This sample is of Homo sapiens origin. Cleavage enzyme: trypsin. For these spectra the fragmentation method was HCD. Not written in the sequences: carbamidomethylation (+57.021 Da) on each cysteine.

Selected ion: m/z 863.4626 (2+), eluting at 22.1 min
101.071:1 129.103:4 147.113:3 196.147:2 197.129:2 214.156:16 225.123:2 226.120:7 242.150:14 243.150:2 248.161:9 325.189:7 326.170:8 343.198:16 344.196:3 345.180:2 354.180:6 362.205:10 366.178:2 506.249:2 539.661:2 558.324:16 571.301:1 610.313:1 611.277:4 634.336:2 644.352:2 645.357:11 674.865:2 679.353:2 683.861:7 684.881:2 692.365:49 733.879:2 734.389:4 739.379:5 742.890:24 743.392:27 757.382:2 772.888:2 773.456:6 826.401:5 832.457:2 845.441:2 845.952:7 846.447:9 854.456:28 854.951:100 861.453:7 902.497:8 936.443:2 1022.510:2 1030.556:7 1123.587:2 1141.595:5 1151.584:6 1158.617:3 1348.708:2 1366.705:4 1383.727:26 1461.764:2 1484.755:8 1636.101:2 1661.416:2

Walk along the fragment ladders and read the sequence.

From precursor m/z 863.4626 and charge 2+, the neutral mass comes to 1724.911 Da.

y ions, from the C-terminus, starting at water plus a proton (19.018):
y1 147.113: +128.095 = K
y2 248.161: +101.048 = T
y3 362.205: +114.044 = N
y5 558.324: +196.119 = a mass that would fit P + V
y6 645.357: +87.033 = S
y7 773.456: +128.099 = K
y8 902.497: +129.041 = E
y9 1030.556: +128.059 = Q
y10 1158.617: +128.061 = Q
y12 1383.727: +225.110 = a mass that would fit P + Q
Subtracting the last y ion from MH+: 342.19 = a mass that would fit R + W

b ladder from the N-terminus, baseline proton = 1.007:
b2 242.150: +241.143 = a mass that would fit L/I + Q
b3 343.198: +101.048 = T

Together the steps give <241.143>T<225.110>QQEKS<196.119>NTK, with each open stretch written as its mass.

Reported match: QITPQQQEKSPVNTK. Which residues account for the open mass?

QI weighs 241.143, for the gap of 241.143.
PQ weighs 225.111, for the gap of 225.110.
PV weighs 196.121, for the gap of 196.119.
Whole peptide: calculated 1724.906 Da, measured 1724.911.

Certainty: 0.99
Labelled peaks: 101.071 a1, 129.103 y1-H2O, 147.113 y1, 197.129 int(PV), 214.156 a2, 225.123 b2-NH3, 226.120 int(PQ), 242.150 b2, 248.161 y2, 325.189 b3-H2O, 326.170 b3-NH3, 343.198 b3, 344.196 y3-H2O, 345.180 y3-NH3, 354.180 int(PQQ), 362.205 y3, 558.324 y5, 571.301 y10-NH3²⁺, 611.277 int(PQQQE), 645.357 y6, 683.861 y12-NH3²⁺, 692.365 y12²⁺, 733.879 y13-H2O²⁺, 739.379 int(PQQQEK), 742.890 y13²⁺, 743.392 y13²⁺ iso1, 773.456 y7, 854.456 p-H2O²⁺, 854.951 p-NH3²⁺, 902.497 y8, 936.443 b8-NH3, 1030.556 y9, 1141.595 y10-NH3, 1151.584 b10-NH3, 1158.617 y10, 1366.705 y12-NH3, 1383.727 y12